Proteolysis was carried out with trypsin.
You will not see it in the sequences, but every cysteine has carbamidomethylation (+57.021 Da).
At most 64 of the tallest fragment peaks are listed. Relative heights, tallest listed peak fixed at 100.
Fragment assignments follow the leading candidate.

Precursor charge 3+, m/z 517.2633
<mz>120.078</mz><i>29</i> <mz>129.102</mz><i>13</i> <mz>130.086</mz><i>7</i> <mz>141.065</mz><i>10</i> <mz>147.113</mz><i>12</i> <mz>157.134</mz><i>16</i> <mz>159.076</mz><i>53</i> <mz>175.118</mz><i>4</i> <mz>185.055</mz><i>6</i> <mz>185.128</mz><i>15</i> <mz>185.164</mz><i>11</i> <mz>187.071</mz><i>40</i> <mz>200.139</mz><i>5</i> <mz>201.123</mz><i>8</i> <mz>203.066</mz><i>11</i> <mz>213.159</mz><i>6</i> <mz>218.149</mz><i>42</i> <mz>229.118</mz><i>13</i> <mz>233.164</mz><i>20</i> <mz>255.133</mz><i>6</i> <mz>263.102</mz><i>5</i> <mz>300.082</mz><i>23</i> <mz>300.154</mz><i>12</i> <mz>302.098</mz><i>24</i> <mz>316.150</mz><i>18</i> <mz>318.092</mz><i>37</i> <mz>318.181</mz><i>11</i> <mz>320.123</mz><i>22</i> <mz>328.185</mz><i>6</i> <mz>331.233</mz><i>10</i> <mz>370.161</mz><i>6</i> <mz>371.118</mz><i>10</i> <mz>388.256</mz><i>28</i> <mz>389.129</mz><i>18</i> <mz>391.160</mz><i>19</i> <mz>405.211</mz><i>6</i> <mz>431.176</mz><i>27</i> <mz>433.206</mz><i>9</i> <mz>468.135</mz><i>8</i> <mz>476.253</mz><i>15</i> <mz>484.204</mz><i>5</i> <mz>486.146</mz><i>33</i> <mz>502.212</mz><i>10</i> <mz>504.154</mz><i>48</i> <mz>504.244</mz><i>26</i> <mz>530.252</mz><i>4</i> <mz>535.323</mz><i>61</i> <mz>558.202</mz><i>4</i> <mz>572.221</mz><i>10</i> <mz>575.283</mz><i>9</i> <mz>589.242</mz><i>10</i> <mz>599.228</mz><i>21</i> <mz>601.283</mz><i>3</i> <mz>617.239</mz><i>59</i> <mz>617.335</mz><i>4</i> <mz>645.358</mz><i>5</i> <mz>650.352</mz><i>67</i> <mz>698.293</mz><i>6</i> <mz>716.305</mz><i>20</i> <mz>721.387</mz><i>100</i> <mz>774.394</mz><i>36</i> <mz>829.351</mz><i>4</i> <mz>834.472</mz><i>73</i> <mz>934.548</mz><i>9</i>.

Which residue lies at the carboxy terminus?
K = lysine.

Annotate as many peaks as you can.
y1 +K 147.113, y2 +A 218.149, y3 +I 331.233, y4 +G 388.256, y5 +F 535.323, y6 +D 650.352, y7 +A 721.387, y8 +L 834.472, b2 +DA 187.071, b3 +D 302.098, b4 +S 389.129, b5 +D 504.154, b6 +L 617.239, b7 +V 716.305, y1-H2O 129.102, y1-NH3 130.086, y2-H2O 200.139, y2-NH3 201.123, b4-H2O 371.118, b5-H2O 486.146, b6-H2O 599.228, b7-H2O 698.293, a2 159.076, a6 589.242, int LA-CO 157.134, int DS-H2O 185.055, int LA 185.128, int LV-CO 185.164, int DS 203.066, int LV 213.159, int DL 229.118, int DF 263.102, int DSD-H2O 300.082, int LAD 300.154, int SDL 316.150, int DSD 318.092, int FGI 318.181, int DFG 320.123, int DLV 328.185, int ADFG 391.160, int DSDL 431.176, int DFGI 433.206, immonium F 120.078

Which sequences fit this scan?
DADSDLVLADFGIAK
Certainty: confident, 99%
Not ruled out: n/a

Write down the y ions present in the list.
y1, y2, y3, y4, y5, y6, y7 and y8.